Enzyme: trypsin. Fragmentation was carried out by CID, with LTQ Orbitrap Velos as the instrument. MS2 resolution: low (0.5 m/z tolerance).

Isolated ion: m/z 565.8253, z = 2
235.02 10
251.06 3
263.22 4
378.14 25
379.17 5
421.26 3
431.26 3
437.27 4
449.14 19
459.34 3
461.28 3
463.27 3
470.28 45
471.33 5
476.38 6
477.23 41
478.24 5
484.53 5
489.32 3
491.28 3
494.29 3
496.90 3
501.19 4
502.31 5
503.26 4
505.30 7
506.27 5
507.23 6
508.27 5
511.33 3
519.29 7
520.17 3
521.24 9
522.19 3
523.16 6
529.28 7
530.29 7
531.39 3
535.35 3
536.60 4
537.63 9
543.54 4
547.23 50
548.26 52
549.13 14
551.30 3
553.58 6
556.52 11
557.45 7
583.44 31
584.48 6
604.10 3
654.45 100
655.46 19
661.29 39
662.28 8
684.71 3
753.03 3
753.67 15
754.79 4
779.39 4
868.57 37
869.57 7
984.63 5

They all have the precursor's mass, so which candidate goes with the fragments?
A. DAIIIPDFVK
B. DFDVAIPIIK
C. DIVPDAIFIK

B fits best.

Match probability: 99%
Ion assignments: 654.45 [y6]; 548.26 [b5]; 470.28 [y4]; 477.23 [b4]; 661.29 [b6]; 868.57 [y8]; 583.44 [y5]; 378.14 [b3]; 655.46 [y6 isotope]; 449.14 [a4]; 753.67 [y7]; 549.13 [b5 isotope]; 556.52 [precursor-H2O++]; 235.02 [a2]; 662.28 [b6 isotope]; 869.57 [y8 isotope]; 584.48 [y5 isotope]; 471.33 [y4 isotope]; 478.24 [b4 isotope]; 379.17 [b3 isotope]; 984.63 [b9]; 263.22 [b2]; 754.79 [y7 isotope]